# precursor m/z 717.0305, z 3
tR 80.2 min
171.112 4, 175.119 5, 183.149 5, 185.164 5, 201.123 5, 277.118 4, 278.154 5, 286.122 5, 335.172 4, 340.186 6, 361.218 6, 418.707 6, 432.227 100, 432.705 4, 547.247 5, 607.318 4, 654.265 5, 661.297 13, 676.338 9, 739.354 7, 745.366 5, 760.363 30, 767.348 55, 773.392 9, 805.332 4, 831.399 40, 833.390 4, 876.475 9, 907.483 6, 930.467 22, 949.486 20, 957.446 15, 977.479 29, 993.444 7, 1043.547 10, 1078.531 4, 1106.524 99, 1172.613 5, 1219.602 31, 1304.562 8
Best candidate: IAVEHGC(+57.02)PLEIVAVNDPGMK (near certain)
Formula: C93H153N25O29S2
Calculated monoisotopic mass: 2148.0707 Da
Precursor error: -0.5 ppm
Intensity explained: 81%
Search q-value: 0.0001
Protein match: Glyceraldehyde-3-phosphate dehydrogenase (g.32510, A0A1B6ENF3)
Residues: 75-94
Precursor neutral mass: 2148.070 Da
Marked peaks: AV internal at 171.112; y2 at 278.154; PGM internal at 286.122; y3 at 335.172; PLE internal at 340.186; y4 at 432.227; b8 2+ at 432.705; y5 at 547.247; b6 at 607.318; y6 at 661.297; a7 at 739.354; y7 at 760.363; b7 at 767.348; y8 at 831.399; y9 at 930.467; a9 at 949.486; b9 at 977.479; y10 at 1043.547; a10 at 1078.531; b10 at 1106.524; y11 at 1172.613; b11 at 1219.602

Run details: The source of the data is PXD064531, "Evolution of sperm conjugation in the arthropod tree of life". Experimental condition: organism: Cuerna striata; material: spermatostyles (pooled from several males); extract: SDS-PAGE gel slice, in-gel tryptic digest; fraction: gel slice 3. Proteins were digested with trypsin. Mass spectrometer: Orbitrap Fusion Lumos.